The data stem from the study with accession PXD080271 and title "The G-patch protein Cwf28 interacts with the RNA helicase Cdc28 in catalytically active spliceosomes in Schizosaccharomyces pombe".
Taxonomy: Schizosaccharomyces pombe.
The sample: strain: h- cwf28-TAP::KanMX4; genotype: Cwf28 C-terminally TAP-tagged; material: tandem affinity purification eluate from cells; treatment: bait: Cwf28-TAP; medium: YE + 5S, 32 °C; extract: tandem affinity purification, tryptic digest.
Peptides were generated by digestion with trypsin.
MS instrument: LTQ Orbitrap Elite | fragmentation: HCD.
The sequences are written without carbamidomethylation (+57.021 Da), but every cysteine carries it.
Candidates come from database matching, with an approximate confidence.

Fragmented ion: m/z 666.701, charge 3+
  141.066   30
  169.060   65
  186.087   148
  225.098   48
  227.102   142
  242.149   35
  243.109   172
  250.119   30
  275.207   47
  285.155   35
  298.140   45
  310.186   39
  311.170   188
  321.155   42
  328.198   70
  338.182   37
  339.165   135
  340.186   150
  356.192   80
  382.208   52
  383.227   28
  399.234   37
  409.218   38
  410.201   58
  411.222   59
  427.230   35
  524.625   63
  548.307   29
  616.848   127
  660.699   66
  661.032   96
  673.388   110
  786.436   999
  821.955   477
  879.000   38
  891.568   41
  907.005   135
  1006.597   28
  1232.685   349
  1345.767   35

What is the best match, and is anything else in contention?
{"ANGLAPELPEDLYNLIKK": "firm, 99%"}

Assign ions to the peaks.
275.207 -> y(2) +KK; 891.568 -> y(7); 1006.597 -> y(8) +D; 1232.685 -> y(10) +PE; 616.848 -> y(10)++; 1345.767 -> y(11) +L; 673.388 -> y(11)++; 786.436 -> y(13)++ +PE; 821.955 -> y(14)++ +A; 907.005 -> y(16)++ +GL; 186.087 -> b(2) +AN; 243.109 -> b(3) +G; 356.192 -> b(4) +L; 427.230 -> b(5) +A; 169.060 -> b(2)-NH3; 225.098 -> b(3)-H2O; 338.182 -> b(4)-H2O; 339.165 -> b(4)-NH3; 409.218 -> b(5)-H2O; 410.201 -> b(5)-NH3; 328.198 -> a(4); 399.234 -> a(5); 660.699 -> precursor-H2O+++; 661.032 -> precursor-NH3+++; 227.102 -> int(PE); 242.149 -> int(GLA); 285.155 -> int(NGL); 298.140 -> int(APE); 340.186 -> int(PEL); 411.222 -> int(LAPE)

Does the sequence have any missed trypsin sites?
It contains 1, located after K17.